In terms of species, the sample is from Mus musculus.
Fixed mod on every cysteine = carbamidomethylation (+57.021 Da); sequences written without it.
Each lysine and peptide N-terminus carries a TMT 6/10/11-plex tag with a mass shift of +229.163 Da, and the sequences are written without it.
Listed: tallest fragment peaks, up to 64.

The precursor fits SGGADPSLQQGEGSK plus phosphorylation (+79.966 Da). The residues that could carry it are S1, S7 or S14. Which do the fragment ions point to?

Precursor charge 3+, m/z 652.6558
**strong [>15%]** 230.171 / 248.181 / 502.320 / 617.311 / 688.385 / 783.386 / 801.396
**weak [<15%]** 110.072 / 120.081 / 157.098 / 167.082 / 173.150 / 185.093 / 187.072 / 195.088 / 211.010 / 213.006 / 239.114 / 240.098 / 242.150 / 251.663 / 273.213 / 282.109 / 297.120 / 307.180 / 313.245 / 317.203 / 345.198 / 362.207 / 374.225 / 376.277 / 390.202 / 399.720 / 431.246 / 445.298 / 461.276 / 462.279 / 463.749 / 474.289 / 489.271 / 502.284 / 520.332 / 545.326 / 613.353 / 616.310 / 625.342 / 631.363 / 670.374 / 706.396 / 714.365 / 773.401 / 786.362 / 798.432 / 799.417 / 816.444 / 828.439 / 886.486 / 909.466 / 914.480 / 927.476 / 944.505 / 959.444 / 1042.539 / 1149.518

The position is S14, as in SGGADPSLQQGEGS(ph)K. For y5 at 786.362, b7 at 801.396 and b8 at 914.480, S14 gives a match and placement on S7 gives none. Ion evidence (b4 at 502.284, b5 at 617.311 and b7 at 801.396) fits S14, not S1.

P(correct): 0.99
Fragment ions:
157.098,internal-PS-CO
167.082,internal-PS-H2O
185.093,internal-PS
187.072,internal-AD
230.171,tag ion
242.150,internal-LQ
251.663,y3-H3PO4++
317.203,b1
374.225,b2
376.277,y1
431.246,b3
445.298,y2-H3PO4
474.289,a4
502.284,b4
502.320,y3-H3PO4
617.311,b5
631.363,y4-H3PO4
688.385,y5-H3PO4
714.365,b6
773.401,a7
783.386,b7-H2O
786.362,y5
801.396,b7
816.444,y6-H3PO4
886.486,a8
914.480,b8
944.505,y7-H3PO4
1042.539,b9